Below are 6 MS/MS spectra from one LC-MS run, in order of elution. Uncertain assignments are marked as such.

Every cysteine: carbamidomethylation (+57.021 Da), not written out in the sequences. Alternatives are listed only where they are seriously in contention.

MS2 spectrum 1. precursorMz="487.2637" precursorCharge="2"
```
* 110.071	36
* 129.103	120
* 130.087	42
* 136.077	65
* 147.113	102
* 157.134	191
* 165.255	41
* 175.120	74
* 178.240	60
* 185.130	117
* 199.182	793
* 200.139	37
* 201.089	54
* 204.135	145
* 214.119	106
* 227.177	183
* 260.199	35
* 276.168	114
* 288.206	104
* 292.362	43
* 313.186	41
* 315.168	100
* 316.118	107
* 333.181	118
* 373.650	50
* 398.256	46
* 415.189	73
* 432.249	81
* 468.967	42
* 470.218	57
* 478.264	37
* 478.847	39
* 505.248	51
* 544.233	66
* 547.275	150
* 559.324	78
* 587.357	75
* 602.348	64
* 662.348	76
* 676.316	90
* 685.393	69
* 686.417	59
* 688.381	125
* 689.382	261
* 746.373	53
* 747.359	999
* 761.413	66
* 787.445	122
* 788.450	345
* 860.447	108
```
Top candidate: LIDEQDLK
Confidence: 50%
Lower-ranked matches: IDVVDDGLK, 25%
Fragment ions (first sequence): y6 747.359, a2 199.182, b2 227.177, y1-H2O 129.103, y7 860.447, y1 147.113, y1-NH3 130.087, precursor-H2O²⁺ 478.264, y2 260.199

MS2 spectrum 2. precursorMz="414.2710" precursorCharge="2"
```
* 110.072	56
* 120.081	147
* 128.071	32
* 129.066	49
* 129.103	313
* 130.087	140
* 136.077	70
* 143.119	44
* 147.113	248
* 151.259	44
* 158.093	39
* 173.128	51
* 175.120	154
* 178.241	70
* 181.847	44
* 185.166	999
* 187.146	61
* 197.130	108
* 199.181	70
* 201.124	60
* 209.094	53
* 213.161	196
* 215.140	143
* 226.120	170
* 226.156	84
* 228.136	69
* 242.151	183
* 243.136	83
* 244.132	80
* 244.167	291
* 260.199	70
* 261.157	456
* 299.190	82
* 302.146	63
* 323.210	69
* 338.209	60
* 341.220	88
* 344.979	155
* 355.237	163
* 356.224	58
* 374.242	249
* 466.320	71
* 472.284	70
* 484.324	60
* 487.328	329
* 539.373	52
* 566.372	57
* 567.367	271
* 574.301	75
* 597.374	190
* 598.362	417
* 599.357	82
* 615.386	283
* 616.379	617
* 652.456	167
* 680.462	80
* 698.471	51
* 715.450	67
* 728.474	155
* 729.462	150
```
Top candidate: VLQLLNK
Confidence: 95%
Lower-ranked matches: nothing close
Cleavages seen: 6 of 6
Fragment ions: a2 185.166, y2 261.157, y5-NH3 598.362, y4 487.328, y1-H2O 129.103, y4²⁺ 244.167, y5 615.386, y3 374.242, y1 147.113, b2 213.161, int LQ 242.151, int LQL 355.237, y6 728.474, y1-NH3 130.087, b3 341.220, y2-NH3 244.132, int LN 228.136, b3-H2O 323.210, y6-NH3²⁺ 356.224

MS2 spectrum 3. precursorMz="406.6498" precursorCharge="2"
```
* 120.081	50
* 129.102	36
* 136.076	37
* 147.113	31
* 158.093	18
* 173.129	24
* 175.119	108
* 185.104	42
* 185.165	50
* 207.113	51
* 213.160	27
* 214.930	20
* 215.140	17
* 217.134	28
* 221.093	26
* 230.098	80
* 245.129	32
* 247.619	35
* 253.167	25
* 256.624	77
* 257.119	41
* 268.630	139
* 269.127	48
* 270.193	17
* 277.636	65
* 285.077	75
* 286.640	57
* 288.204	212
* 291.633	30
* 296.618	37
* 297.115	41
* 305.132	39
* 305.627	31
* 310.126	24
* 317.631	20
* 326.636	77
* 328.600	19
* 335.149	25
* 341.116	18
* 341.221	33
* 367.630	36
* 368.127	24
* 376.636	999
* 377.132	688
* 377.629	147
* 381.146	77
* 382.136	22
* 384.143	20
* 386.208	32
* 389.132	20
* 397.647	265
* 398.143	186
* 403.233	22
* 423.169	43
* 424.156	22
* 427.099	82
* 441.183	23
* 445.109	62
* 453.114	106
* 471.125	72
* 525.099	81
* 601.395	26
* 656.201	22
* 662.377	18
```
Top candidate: no reliable match

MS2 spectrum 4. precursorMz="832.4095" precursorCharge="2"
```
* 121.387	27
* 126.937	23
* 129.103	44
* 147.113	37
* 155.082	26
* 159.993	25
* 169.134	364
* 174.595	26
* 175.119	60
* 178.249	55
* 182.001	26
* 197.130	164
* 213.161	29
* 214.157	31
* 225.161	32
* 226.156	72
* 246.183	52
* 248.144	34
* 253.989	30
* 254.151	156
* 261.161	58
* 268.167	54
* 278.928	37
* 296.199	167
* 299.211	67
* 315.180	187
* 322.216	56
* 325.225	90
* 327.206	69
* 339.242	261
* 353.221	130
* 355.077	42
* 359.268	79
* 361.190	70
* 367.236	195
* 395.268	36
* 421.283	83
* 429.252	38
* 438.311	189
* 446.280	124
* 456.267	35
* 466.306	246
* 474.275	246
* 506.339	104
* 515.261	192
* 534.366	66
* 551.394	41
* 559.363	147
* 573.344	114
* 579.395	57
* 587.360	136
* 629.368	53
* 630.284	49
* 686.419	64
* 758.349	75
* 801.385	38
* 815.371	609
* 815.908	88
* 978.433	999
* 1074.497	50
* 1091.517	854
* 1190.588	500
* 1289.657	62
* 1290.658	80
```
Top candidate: no peptide assigned

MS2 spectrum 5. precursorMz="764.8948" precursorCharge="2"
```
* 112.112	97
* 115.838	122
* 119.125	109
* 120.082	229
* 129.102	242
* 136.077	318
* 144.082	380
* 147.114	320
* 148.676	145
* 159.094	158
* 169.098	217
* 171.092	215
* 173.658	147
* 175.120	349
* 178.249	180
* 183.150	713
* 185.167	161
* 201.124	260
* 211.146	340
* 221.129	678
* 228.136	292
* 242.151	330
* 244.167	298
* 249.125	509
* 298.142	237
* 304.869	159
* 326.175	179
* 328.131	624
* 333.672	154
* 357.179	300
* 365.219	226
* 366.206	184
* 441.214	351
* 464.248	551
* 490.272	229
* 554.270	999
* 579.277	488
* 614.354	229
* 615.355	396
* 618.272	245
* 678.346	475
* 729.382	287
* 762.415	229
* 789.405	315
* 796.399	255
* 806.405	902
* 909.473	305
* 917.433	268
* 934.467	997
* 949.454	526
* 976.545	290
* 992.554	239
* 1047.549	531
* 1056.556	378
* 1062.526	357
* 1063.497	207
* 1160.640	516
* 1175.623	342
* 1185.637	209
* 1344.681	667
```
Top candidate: no reliable match

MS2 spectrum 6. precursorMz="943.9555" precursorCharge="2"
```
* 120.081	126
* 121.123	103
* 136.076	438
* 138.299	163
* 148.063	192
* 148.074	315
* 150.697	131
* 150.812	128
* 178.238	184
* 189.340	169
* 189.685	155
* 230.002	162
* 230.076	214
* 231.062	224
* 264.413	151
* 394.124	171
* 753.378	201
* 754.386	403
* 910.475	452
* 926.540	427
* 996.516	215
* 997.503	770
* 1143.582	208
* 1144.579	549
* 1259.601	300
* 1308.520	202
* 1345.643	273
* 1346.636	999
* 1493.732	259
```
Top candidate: none found

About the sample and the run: Sample species: Caenorhabditis elegans. Sample conditions: material: whole body; genotype: wild type; treatment: Pseudomonas lurida MYb11; time: 12 h post L4 (young adult); medium: peptone-free medium plates. Enzyme used for proteolysis: trypsin. Spectra were acquired by HCD fragmentation; the instrument was Orbitrap Fusion Lumos.